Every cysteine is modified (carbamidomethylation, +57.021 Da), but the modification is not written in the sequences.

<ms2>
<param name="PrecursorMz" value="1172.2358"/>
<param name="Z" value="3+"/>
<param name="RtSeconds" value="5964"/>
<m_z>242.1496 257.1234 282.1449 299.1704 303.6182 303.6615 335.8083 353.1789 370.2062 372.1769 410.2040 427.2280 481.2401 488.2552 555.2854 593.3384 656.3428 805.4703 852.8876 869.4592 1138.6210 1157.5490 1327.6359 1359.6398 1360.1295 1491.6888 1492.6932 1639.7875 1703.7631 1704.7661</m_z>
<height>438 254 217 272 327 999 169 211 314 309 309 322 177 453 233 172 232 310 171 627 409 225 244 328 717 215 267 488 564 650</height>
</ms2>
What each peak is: no assignments
Matches: none found
Observed mass: 3513.686 Da

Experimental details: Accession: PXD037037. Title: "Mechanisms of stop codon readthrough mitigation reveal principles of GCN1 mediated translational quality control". The study covers Caenorhabditis elegans and Homo sapiens. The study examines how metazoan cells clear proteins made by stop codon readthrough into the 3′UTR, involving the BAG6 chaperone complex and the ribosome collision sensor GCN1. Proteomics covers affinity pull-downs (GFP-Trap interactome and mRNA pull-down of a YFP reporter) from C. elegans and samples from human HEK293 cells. The protease used was trypsin. Acquisition: HCD on Q Exactive HF.